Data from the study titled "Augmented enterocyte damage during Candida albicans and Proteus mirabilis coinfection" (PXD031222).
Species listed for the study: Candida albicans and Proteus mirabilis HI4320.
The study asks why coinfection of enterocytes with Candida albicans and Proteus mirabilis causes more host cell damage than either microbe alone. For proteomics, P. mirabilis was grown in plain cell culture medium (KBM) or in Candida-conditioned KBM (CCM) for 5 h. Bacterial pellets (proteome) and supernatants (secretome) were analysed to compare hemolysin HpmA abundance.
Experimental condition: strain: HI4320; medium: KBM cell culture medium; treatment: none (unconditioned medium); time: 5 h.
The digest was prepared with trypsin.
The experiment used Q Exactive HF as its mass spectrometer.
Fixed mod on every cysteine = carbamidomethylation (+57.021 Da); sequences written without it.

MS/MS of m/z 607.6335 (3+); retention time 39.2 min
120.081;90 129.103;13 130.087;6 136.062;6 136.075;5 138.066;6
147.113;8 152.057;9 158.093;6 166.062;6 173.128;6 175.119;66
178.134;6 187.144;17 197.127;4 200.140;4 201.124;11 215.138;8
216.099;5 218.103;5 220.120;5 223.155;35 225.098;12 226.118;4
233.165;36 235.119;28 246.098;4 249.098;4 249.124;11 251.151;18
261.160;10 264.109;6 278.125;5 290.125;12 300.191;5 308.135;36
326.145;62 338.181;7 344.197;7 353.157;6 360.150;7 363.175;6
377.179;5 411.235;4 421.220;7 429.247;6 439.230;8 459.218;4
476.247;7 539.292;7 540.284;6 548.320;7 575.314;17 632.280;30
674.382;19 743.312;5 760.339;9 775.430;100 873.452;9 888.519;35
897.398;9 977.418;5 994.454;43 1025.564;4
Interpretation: IFTLSQHPHQPMNDR
Confidence: fairly high
Alternative assignments: nothing close
Elemental formula: C79H121N25O23S | Monoisotopic mass: 1819.8788 Da | Precursor mass error: -0.1 ppm | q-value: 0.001 | Protein: RHS accessory genetic element (VgrG-like protein) (PMI0751, B4EVA4) | Residues: 395-409 | Species: Proteus mirabilis
Peak assignments: 120.08 = F immonium; 158.09 = y(1)-NH3+; 175.12 = y(1)+; 233.17 = a(2)+; 261.16 = b(2)+; 308.14 = y(5)-NH3++; 344.20 = b(3)-H2O+; 353.16 = internal-SQH; 363.18 = internal-QHP; 632.28 = y(5)+; 743.31 = y(6)-NH3+; 760.34 = y(6)+; 897.40 = y(7)+; 977.42 = y(8)-NH3+; 994.45 = y(8)+